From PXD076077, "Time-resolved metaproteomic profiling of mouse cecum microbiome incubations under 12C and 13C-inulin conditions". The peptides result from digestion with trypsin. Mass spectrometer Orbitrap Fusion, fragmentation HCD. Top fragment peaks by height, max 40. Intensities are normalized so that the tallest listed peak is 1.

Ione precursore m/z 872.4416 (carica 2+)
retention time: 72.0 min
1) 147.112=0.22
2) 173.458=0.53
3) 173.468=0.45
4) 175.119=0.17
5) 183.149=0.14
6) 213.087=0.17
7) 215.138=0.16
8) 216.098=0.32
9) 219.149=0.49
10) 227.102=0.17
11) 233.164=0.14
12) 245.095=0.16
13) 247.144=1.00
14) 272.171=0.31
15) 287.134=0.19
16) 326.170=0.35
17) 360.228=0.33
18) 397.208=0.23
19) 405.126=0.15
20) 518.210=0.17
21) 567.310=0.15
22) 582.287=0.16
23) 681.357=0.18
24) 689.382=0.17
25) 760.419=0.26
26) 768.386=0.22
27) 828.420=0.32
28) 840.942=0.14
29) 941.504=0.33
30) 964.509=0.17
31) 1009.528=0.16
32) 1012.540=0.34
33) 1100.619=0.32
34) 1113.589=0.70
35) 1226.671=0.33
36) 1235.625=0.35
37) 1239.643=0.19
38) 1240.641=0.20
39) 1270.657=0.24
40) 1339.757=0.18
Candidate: M[+15.9949]PC[+57.0215]LITALGE[+14.0157]LNEPR, probability 45% or M[+15.9949]PC[+57.0215]LITALGELNE[+14.0157]PR, probability 45% or something else, probability 10%
Positional isomers that this scan does not fully resolve.
Labelled peaks under the best match:
1113.589 y10
1012.540 y9
1226.671 y11
941.504 y8
828.420 y7
272.171 y2
1339.757 y12
518.210 b4
175.119 y1
245.095 b2
405.126 b3